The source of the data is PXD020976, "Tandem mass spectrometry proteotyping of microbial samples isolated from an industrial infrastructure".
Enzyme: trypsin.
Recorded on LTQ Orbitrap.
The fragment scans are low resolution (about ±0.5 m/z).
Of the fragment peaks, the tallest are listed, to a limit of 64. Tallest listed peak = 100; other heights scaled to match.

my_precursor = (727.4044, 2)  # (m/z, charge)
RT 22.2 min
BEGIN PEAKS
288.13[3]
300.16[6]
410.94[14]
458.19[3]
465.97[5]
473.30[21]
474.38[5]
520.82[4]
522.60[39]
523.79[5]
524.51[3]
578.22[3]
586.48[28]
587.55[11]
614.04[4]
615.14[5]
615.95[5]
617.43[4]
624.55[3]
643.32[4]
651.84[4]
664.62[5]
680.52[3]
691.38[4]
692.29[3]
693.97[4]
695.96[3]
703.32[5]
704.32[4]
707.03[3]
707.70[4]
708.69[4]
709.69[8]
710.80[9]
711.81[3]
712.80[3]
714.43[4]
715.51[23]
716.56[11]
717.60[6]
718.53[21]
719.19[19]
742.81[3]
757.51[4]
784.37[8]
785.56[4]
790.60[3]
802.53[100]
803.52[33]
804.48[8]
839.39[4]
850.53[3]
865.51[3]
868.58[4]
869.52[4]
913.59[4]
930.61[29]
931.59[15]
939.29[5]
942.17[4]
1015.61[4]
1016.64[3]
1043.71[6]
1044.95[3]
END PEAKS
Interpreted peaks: {"473.30": "y4", "586.48": "y5 +L", "715.51": "y6 +E", "802.53": "y7 +S", "930.61": "y8 +K", "1043.71": "y9 +L", "522.60": "y9 2+", "868.58": "b8", "913.59": "y8-NH3", "850.53": "b8-H2O", "718.53": "p-H2O 2+", "474.38": "y4 13C", "587.55": "y5 13C", "716.56": "y6 13C", "803.52": "y7 13C", "931.59": "y8 13C"}
ID: [Gln->pyro-Glu]-QLGELKSELGQLR 0.99
Molecular formula: C63H108N18O21 | Precursor mass error: +0.4 ppm | Cleavages seen: 6 of 12 | Order not fixed by the main ion series: Q1-E4, G10-R13